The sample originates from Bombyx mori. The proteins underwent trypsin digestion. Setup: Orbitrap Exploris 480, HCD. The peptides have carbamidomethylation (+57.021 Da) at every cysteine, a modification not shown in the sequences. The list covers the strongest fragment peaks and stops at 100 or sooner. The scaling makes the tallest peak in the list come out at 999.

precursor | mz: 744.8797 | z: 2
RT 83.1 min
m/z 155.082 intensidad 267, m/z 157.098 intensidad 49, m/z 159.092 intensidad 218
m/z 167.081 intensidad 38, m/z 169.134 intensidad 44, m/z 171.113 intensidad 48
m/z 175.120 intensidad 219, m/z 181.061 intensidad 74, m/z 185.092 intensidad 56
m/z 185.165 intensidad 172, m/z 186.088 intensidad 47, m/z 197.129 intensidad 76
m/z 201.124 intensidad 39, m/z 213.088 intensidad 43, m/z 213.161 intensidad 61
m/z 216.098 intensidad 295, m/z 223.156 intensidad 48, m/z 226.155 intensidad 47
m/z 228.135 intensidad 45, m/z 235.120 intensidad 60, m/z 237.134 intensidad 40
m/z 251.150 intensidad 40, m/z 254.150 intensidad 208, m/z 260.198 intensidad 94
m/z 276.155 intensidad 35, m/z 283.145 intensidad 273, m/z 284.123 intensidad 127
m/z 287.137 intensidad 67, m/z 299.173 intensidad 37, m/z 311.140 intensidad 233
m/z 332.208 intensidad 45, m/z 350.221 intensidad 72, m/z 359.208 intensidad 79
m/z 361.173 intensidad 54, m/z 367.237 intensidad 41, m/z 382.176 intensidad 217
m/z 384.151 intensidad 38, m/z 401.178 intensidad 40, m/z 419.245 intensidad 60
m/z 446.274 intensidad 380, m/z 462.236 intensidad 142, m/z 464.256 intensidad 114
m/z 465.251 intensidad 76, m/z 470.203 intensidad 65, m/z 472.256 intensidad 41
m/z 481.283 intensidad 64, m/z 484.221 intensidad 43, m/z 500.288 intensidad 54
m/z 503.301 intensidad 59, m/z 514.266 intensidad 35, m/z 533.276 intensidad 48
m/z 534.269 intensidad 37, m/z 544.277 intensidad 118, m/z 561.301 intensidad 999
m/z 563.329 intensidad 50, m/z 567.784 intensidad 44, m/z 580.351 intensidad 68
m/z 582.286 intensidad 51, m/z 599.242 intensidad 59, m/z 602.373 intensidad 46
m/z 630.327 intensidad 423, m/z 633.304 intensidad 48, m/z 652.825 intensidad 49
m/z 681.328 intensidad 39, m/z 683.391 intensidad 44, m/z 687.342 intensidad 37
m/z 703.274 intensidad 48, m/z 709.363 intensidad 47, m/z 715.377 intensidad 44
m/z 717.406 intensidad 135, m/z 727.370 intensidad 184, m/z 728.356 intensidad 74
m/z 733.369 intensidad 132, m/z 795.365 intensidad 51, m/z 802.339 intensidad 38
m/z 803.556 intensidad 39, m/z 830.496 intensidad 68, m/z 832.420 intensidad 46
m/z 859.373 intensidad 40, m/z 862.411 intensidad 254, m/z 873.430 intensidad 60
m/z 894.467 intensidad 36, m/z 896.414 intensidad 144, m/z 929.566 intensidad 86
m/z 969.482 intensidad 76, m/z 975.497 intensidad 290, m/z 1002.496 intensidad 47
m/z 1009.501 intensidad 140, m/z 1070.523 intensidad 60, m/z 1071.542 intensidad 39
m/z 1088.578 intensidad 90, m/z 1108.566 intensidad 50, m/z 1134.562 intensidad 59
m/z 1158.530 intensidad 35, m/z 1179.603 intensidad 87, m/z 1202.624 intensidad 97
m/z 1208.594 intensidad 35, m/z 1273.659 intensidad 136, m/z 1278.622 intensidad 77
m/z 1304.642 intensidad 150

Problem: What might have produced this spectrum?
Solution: SQANLLEAQDMIR
Confidence in the match: 99%

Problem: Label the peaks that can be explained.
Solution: 175.120 = y1; 216.098 = b2; 287.137 = b3; 384.151 = b4-NH3; 401.178 = b4; 419.245 = y3; 514.266 = b5; 534.269 = y4; 733.369 = y6; 862.411 = y7; 975.497 = y8; 1070.523 = b10; 1088.578 = y9; 1202.624 = y10; 1273.659 = y11

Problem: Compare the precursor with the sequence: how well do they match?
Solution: theoretical_mz=744.8774; error=+3.1 ppm.

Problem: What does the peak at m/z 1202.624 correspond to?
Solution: You are looking at y10 at m/z 1202.624, which corresponds to the last 10 residues (NLLEAQDMIR), charge 1+.

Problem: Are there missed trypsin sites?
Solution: No site was missed.

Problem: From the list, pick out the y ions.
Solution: y1, y3, y4, y6, y7, y8, y9, y10 and y11.